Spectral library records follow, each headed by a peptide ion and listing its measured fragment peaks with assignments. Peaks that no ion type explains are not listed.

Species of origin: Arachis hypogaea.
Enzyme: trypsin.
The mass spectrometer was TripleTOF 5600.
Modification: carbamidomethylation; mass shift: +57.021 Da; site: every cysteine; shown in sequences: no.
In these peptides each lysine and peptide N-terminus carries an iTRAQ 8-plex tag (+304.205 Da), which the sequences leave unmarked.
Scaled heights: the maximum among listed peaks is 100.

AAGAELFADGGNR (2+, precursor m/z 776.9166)
158.093 1 = y1-NH3;
305.212 2 = whole tag;
348.252 1 = a1;
376.249 11 = b1;
386.177 1 = y4-NH3;
403.208 19 = y4;
504.301 2 = b3;
575.343 2 = b4;
589.270 1 = y6;
704.388 4 = b5;
767.899 1 = p-H2O++;
817.468 2 = b6;
849.409 2 = y8;
978.460 3 = y9;
1106.526 5 = y11;
1150.590 4 = b9;
1177.567 8 = y12;
1552.808 100 = p
Match confidence: 99%